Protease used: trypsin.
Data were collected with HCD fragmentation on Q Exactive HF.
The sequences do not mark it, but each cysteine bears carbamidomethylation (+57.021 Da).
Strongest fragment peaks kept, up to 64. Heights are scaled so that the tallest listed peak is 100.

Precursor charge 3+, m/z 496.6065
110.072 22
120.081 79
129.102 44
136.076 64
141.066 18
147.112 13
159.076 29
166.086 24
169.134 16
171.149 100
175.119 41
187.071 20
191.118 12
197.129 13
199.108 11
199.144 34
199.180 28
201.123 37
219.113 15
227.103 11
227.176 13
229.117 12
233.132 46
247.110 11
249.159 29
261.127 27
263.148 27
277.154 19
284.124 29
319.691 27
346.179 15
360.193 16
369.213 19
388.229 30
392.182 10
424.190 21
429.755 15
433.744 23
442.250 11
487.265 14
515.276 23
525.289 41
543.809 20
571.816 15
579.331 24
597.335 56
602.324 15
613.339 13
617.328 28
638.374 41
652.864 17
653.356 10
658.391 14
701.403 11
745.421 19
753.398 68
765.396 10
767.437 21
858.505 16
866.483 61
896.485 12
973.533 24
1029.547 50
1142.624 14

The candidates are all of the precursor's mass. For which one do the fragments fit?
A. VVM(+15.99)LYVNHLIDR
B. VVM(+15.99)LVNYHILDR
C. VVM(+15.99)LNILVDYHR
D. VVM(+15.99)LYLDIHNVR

D, i.e. VVM(+15.99)LYLDIHNVR. How many b and y ions match? 9 for A, 7 for B, 7 for C and 15 for D.

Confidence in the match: high, 99%
What each peak is: {"immonium H": 110.072, "immonium Y": 136.076, "a2": 171.149, "y1": 175.119, "b2": 199.144, "int LD-CO": 201.123, "int LD": 229.117, "int M(+15.99)L-CO": 233.132, "int VM(+15.99)": 247.110, "int LY-CO": 249.159, "int M(+15.99)L": 261.127, "y4++": 263.148, "int LY": 277.154, "y5++": 319.691, "b3": 346.179, "int VM(+15.99)L": 360.193, "y3": 388.229, "int YLD": 392.182, "int M(+15.99)LY": 424.190, "y7++": 433.744, "y8++": 515.276, "y4": 525.289, "y9++": 571.816, "y5": 638.374, "y6": 753.398, "y7": 866.483, "y8": 1029.547, "y9": 1142.624}